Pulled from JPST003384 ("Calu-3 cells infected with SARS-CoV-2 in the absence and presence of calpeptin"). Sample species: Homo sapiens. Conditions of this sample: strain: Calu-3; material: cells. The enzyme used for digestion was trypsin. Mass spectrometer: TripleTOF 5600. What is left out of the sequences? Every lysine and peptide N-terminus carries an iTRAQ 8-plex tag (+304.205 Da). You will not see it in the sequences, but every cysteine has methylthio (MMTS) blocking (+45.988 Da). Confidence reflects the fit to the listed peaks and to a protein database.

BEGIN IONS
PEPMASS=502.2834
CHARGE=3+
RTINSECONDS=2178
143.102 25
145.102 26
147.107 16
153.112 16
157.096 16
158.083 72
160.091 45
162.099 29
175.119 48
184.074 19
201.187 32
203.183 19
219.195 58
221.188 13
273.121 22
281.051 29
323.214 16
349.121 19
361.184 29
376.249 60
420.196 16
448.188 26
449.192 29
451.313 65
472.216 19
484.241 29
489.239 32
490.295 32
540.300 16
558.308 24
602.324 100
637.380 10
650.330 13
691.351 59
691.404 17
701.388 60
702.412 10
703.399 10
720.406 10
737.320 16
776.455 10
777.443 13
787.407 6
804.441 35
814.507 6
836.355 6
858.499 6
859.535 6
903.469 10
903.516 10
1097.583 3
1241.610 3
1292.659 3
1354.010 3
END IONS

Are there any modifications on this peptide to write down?
No, none to report.

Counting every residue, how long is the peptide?
11 residues long.

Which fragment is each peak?
175.12: y1, 273.12: y2-NH3, 361.18: y3, 376.25: b1, 472.22: y4-NH3, 489.24: y4, 490.30: b2, 602.32: y5, 701.39: y6, 776.46: a5, 804.44: b5, 903.52: b6

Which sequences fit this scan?
ANSNLVLQADR
Confidence: 99%

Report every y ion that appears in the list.
y1, y3, y4, y5 and y6.